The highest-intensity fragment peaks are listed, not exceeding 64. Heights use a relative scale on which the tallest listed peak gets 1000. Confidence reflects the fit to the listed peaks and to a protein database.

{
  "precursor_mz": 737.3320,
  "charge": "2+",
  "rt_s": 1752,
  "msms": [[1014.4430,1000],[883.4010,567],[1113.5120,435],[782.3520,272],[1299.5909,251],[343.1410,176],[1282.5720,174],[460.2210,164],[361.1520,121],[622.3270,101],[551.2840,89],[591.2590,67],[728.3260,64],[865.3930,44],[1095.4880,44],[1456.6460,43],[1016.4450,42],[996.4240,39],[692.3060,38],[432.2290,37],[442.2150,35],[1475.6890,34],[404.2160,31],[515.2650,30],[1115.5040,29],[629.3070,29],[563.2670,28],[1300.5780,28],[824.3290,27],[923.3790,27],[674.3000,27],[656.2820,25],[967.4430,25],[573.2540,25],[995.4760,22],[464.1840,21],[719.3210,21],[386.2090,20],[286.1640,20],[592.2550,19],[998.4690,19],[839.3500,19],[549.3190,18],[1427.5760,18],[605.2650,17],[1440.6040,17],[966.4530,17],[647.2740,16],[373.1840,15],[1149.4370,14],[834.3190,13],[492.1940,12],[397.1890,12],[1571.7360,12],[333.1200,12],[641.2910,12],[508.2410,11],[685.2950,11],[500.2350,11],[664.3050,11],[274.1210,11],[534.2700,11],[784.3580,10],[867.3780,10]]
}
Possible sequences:
1. SSWVMTC(cam)AFEQK, very high
PTMs: carbamidomethylation on C7; Calculated mass: 1472.6428 Da; Precursor mass error: +4.5 ppm; Explained intensity: 84%; Backbone bonds with an ion: 8 of 11; Order not fixed by the main ion series: E10-K12
Marked peaks:
* 274.12 = int SW
* 343.14 = b3-H2O
* 361.15 = b3
* 386.21 = y3-H2O
* 404.22 = y3
* 432.23 = a4
* 442.22 = b4-H2O
* 460.22 = b4
* 492.19 = int VMTC(cam)
* 551.28 = y4
* 563.27 = a5
* 573.25 = b5-H2O
* 591.26 = b5
* 622.33 = y5
* 641.29 = y10-H2O++
* 674.30 = b6-H2O
* 692.31 = b6
* 728.33 = p-H2O++
* 782.35 = y6
* 865.39 = y7-H2O
* 883.40 = y7
* 923.38 = b8
* 996.42 = y8-H2O
* 1014.44 = y8
* 1113.51 = y9
* 1282.57 = y10-NH3
* 1299.59 = y10

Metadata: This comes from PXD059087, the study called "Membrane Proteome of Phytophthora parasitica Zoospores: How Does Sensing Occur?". Sample species: Phytophthora nicotianae. Sample details: material: zoospore flagella membrane fraction; time: zoospore stage; medium: V8 liquid medium, then 2% water agar for 7 days, zoospores released in water; extract: membrane-enriched (Mem-PER), SDS-PAGE gel band in-gel tryptic digest. Protein digestion was performed with trypsin. MS instrument: timsTOF Pro.